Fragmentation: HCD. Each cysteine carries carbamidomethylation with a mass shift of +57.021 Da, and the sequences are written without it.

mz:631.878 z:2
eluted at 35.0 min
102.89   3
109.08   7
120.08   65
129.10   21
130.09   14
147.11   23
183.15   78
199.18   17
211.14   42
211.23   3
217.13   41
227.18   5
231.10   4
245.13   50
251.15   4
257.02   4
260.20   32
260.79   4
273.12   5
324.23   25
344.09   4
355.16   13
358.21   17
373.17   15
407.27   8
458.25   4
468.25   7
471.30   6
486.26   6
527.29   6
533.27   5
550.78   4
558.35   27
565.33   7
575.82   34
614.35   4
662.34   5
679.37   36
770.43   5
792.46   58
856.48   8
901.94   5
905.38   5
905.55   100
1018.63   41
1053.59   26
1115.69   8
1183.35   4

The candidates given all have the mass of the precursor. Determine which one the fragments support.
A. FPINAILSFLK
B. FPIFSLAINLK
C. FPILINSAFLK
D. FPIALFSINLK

The answer is C, FPILINSAFLK.

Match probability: 99%
Fragment annotation: 147.11 is y1 +K, 260.20 is y2 +L, 407.27 is y3 +F, 565.33 is y5 +SA, 679.37 is y6 +N, 792.46 is y7 +I, 905.55 is y8 +L, 1018.63 is y9 +I, 1115.69 is y10 +P, 558.35 is y10++, 245.13 is b2 +FP, 358.21 is b3 +I, 471.30 is b4 +L, 856.48 is b8, 129.10 is y1-H2O, 130.09 is y1-NH3, 662.34 is y6-NH3, 217.13 is a2, 183.15 is PI-CO internal, 199.18 is IL-CO internal, 211.14 is PI internal, 227.18 is IL internal, 273.12 is NSA internal, 324.23 is PIL internal, 120.08 is Imm-F